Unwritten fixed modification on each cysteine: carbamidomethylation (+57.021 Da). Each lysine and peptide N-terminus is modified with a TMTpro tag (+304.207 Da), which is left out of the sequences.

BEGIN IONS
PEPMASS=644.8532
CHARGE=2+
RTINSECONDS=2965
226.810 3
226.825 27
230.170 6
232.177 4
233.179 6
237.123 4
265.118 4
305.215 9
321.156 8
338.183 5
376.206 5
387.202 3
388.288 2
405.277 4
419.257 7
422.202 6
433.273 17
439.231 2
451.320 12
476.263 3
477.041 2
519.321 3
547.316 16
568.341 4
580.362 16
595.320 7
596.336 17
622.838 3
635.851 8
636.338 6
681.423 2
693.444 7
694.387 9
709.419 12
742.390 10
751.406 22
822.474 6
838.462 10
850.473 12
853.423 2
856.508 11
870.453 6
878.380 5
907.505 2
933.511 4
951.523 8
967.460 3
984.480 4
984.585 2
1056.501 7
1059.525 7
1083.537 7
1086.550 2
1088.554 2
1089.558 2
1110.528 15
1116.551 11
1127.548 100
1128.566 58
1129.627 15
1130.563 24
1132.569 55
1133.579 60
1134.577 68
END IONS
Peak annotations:
ion	m/z
y2	338.183
y3	439.231
y5	595.320
y6	742.390
y7	870.453
b1	419.257
b2	547.316
b3	694.387
b4	751.406
b5	850.473
b6	951.523
y2-NH3	321.156
y3-NH3	422.202
y7-NH3	853.423
b6-H2O	933.511
a2	519.321
parent-H2O++	635.851
parent-NH3++	636.338
cleaved tag	305.215
Proposed sequence: NQFGVTYR
Confidence in the match: 99%
Lower-ranked matches: none
PTMs: only the fixed ones
Formula: C52[13C]7H90N14[15N]2O16
Theoretical neutral mass: 1287.6896 Da
Precursor mass error: +1.7 ppm
Organism: Bdellovibrio bacteriovorus
Order not fixed by the main ion series: Y7-R8

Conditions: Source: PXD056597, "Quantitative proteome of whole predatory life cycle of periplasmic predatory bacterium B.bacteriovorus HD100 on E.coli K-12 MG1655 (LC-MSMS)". Source species: Bdellovibrio bacteriovorus HD100. Experimental condition: strain: HD100 and K-12 MG1655; material: cell pellet; genotype: wild type; medium: Ca/HEPES buffer. The protein sample was treated with trypsin for digestion. Spectra were acquired on Orbitrap Fusion Lumos.